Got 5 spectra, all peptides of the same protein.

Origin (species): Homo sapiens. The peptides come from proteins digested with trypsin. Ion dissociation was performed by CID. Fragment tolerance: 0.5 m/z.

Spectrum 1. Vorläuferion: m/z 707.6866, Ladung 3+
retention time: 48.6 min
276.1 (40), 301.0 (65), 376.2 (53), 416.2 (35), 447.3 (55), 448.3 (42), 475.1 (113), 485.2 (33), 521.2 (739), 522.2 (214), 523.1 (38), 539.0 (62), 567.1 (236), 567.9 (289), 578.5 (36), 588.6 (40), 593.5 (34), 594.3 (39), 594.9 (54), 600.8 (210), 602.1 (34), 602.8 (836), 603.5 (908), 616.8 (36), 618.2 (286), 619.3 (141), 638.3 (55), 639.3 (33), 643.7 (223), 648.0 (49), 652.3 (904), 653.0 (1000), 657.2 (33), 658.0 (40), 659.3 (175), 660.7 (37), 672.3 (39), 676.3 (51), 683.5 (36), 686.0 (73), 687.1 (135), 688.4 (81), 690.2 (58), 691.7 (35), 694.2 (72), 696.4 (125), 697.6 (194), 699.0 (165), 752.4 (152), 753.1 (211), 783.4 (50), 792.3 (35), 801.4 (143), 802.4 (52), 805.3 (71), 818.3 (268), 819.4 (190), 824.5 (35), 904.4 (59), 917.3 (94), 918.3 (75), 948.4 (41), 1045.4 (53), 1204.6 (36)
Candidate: (tmt)-LDNASAFQGAVISPHYDS
How sure: 0.99
Assignments:
521.2	y4
618.2	y5 +P
818.3	y7 +IS
917.3	y8 +V
1045.4	y10 +GA
660.7	y12 2+ +FQ
696.4	y13 2+ +A
801.4	b6
948.4	b7 +F
567.1	b9 2+ +QG
1204.6	b10 +A
602.8	b10 2+
652.3	b11 2+ +V
752.4	b13 2+ +IS
783.4	b6-H2O
522.2	y4 M+1
619.3	y5 M+1
802.4	b6 M+1

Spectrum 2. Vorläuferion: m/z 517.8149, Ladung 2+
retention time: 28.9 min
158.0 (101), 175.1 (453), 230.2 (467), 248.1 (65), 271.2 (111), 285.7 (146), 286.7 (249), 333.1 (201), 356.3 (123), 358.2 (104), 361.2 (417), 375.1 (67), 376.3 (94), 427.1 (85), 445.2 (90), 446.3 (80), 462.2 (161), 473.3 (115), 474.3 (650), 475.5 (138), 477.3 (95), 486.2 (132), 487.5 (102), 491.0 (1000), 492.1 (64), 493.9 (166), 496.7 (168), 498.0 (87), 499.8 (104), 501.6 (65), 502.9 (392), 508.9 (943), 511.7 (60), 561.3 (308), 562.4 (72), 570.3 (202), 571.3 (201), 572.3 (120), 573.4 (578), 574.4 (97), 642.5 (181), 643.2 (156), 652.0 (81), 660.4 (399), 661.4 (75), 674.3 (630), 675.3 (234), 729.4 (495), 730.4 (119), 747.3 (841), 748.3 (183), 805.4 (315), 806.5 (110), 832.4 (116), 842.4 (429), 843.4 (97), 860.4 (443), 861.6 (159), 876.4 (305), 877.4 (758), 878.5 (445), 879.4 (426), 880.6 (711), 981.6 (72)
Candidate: (tmt)-MLVSSLR
How sure: 0.99
Assignments:
175.1	y1 +R
375.1	y3 +SL
462.2	y4 +S
561.3	y5 +V
674.3	y6 +L
361.2	b1 +(tmt)-M
474.3	b2 +L
573.4	b3 +V
660.4	b4 +S
747.3	b5 +S
860.4	b6 +L
158.0	y1-NH3
271.2	y2-NH3
358.2	y3-NH3
445.2	y4-NH3
729.4	b5-H2O
842.4	b6-H2O
333.1	a1
832.4	a6
508.9	prec-H2O 2+
475.5	b2 M+1
562.4	y5 M+1
574.4	b3 M+1
661.4	b4 M+1
675.3	y6 M+1
730.4	b5-H2O M+1
748.3	b5 M+1
843.4	b6-H2O M+1
861.6	b6 M+1

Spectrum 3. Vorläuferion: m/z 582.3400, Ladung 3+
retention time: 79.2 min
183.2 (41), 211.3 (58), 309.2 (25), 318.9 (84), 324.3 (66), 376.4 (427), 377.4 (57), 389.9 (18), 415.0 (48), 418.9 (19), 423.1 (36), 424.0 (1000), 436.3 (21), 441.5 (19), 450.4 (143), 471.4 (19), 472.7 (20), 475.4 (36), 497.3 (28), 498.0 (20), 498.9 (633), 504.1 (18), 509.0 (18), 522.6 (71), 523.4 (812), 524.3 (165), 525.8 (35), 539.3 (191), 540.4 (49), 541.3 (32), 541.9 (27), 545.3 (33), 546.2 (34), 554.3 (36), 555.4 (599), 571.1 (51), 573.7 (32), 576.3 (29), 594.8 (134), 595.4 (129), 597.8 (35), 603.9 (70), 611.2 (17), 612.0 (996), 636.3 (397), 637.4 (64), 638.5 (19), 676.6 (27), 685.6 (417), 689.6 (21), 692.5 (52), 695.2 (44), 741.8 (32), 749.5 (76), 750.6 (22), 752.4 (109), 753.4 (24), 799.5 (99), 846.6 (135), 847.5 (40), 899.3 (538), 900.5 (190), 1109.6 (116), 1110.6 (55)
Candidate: (tmt)-SNTYGFPIIFK(tmt)
How sure: 0.98
Assignments:
376.4	y1 +K(tmt)
523.4	y2 +F
636.3	y3 +I
318.9	y3 2+
749.5	y4 +I
846.6	y5 +P
424.0	y5 2+
497.3	y6 2+ +F
525.8	y7 2+ +G
695.2	b4
752.4	b5 +G
899.3	b6 +F
450.4	b6 2+
498.9	b7 2+ +P
1109.6	b8 +I
555.4	b8 2+
612.0	b9 2+ +I
685.6	b10 2+ +F
377.4	y1 M+1
524.3	y2 M+1
637.4	y3 M+1
750.6	y4 M+1
753.4	b5 M+1
847.5	y5 M+1
900.5	b6 M+1
1110.6	b8 M+1

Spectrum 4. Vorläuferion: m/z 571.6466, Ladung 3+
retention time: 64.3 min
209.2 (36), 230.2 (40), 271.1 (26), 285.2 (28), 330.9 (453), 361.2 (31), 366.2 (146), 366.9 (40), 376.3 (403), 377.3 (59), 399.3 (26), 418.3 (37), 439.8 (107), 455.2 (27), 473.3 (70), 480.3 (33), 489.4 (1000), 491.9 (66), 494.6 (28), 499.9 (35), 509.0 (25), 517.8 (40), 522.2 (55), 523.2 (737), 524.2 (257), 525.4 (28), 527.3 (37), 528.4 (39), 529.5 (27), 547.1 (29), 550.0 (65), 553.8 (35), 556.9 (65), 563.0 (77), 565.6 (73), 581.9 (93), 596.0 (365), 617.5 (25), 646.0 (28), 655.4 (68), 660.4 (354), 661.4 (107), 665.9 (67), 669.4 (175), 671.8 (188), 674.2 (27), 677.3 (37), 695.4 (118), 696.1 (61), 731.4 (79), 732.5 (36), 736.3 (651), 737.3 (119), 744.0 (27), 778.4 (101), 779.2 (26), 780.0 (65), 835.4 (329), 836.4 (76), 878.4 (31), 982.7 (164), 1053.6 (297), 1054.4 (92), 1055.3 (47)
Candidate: (tmt)-MYPDVFAHFK(tmt)
How sure: 0.99
Assignments:
376.3	y1 +K(tmt)
523.2	y2 +F
660.4	y3 +H
330.9	y3 2+
731.4	y4 +A
366.2	y4 2+
878.4	y5 +F
439.8	y5 2+
489.4	y6 2+ +V
361.2	b1 +(tmt)-M
736.3	b4 +YPD
835.4	b5 +V
418.3	b5 2+
982.7	b6 +F
491.9	b6 2+
1053.6	b7 +A
527.3	b7 2+
596.0	b8 2+ +H
669.4	b9 2+ +F
377.3	y1 M+1
661.4	y3 M+1
732.5	y4 M+1
737.3	b4 M+1
836.4	b5 M+1
1054.4	b7 M+1

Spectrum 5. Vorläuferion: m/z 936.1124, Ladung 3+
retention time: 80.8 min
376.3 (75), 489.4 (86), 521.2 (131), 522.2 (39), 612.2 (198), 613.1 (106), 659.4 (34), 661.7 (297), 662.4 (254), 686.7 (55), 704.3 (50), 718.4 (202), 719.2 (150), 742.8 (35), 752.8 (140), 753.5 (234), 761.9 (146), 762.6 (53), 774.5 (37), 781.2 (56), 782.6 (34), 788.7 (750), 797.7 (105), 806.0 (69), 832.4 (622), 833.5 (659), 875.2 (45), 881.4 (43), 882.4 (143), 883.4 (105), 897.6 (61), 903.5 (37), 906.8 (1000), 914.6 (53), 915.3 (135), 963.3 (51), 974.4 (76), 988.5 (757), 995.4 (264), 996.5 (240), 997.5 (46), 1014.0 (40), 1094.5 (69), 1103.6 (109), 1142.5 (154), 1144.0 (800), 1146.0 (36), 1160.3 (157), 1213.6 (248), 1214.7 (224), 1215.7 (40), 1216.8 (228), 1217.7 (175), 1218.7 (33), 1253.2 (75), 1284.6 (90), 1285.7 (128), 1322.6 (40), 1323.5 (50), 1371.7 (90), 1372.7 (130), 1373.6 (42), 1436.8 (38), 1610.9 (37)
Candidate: (tmt)-HGEEVTPEDVLSAAM(ox)YPDVFAHF
How sure: 0.99
Assignments:
521.2	y4
832.4	y7 +PDV
995.4	y8 +Y
1142.5	y9 +M(ox)
1213.6	y10 +A
1284.6	y11 +A
1371.7	y12 +S
686.7	y12 2+
742.8	y13 2+ +L
914.6	y16 2+ +EDV
781.2	b5
882.4	b6 +T
612.2	b9 2+ +PED
1322.6	b10 +V
661.7	b10 2+
718.4	b11 2+ +L
761.9	b12 2+ +S
797.7	b13 2+ +A
906.8	b15 2+ +AM(ox)
988.5	b16 2+ +Y
1094.5	b18 2+ +PD
1144.0	b19 2+ +V
1216.8	b20 2+ +F
752.8	b12-H2O 2+
788.7	b13-H2O 2+
897.6	b15-H2O 2+
522.2	y4 M+1
1214.7	y10 M+1

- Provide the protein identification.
  Pyruvate carboxylase, mitochondrial (PC, P11498).

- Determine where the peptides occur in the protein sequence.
  SNTYGFPIIFK (184-194), LDNASAFQGAVISPHYDS (407-424), MLVSSLR (754-760), HGEEVTPEDVLSAAMYPDVFAHF (998-1020), MYPDVFAHFK (1012-1021).

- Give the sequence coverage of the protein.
  That is 60 of 1178 residues, so 5%.